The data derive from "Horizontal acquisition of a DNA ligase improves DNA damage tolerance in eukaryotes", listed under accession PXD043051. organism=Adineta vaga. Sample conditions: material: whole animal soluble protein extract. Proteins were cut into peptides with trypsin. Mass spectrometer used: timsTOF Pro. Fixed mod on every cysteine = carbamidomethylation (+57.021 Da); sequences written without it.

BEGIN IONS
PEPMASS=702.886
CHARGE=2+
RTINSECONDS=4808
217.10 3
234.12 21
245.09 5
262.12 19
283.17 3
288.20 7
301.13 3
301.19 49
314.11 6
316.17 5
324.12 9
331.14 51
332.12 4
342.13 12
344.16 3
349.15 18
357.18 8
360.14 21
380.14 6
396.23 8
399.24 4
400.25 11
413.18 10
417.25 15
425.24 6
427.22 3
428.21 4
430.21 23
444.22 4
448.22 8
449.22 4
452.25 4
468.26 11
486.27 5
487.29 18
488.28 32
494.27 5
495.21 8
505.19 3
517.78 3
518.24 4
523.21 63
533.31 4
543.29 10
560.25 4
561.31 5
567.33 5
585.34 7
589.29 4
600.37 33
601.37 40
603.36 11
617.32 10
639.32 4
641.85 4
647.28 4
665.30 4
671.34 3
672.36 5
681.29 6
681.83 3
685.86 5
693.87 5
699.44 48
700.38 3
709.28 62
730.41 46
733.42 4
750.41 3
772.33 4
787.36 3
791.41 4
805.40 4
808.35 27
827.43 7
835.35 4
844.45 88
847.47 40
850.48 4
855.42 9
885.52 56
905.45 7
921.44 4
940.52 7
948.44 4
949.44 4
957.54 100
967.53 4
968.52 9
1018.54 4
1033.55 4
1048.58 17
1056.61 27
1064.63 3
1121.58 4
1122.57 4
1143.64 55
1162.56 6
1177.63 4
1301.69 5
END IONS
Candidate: NFSVLNEIAELR
P(correct): 90%
Modifications: none | Chemical formula: C62H101N17O20 | Calculated monoisotopic mass: 1403.7409 Da | Explained intensity: 45% | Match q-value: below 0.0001 | Measured neutral mass: 1403.757 Da
Peak annotations:
957.54	y8
844.45	y7
1143.64	y10
331.14	b3-H2O
730.41	y6
601.37	y5
488.28	y4
1056.61	y9
430.21	b4-H2O
234.12	a2
262.12	b2
349.15	b3
417.25	y3
543.29	b5-H2O
357.18	internal-LNE
448.22	b4
940.52	y8-NH3
827.43	y7-NH3
288.20	y2
245.09	b2-NH3
693.87	parent-H2O²⁺
561.31	b5
399.24	y3-H2O
533.31	a5
332.12	b3-NH3
428.21	internal-NEIA
787.36	b7-NH3